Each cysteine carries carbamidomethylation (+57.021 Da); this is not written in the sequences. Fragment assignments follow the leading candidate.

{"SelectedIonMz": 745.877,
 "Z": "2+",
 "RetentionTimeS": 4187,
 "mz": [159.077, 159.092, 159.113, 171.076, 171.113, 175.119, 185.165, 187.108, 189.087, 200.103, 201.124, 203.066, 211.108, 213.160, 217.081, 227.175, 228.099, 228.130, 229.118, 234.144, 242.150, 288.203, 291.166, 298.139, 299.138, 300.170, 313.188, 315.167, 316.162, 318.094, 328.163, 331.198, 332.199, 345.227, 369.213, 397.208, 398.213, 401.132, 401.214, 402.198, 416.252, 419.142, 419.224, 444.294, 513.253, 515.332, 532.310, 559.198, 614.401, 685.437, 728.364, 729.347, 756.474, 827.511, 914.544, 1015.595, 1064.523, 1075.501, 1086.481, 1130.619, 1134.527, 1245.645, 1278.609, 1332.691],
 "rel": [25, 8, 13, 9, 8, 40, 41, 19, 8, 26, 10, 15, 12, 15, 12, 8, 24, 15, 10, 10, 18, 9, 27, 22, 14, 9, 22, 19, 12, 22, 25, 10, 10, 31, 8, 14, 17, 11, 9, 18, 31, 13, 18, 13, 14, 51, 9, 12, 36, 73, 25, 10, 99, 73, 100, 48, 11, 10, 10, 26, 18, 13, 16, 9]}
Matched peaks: y1 +R = 175.12; y2 +L = 288.20; y3 +G = 345.23; y4 +V = 444.29; y5 +A = 515.33; y6 +V = 614.40; y7 +A = 685.44; y8 +A = 756.47; y9 +A = 827.51; y10 +S = 914.54; y11 +T = 1015.60; y12 +D = 1130.62; y13 +D = 1245.65; b2 +GT = 159.08; b3-H2O = 228.10; b6-H2O = 559.20; internal TS-H2O = 171.08; internal AV = 171.11; internal TS = 189.09; internal SD = 203.07; internal DT = 217.08; internal AAV = 242.15; internal AAAV = 313.19; internal SDD = 318.09; internal TSDD = 419.14
Possible sequences:
1. GTSDDTSAAAVAVGLR, 0.99
Chemical formula: C60H103N19O25
Calculated monoisotopic mass: 1489.7372 Da
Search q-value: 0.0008
Protein's organism: Bombyx mori
Precursor neutral mass: 1489.739 Da

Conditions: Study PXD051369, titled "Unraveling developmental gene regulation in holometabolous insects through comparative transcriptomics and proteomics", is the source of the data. Origin (species): Bombyx mori. Recorded for this sample: material: whole animal; time: egg, freshly laid (white); stage: egg. Peptides were generated by digestion with trypsin. Spectra were acquired by HCD fragmentation; the instrument was Orbitrap Exploris 480.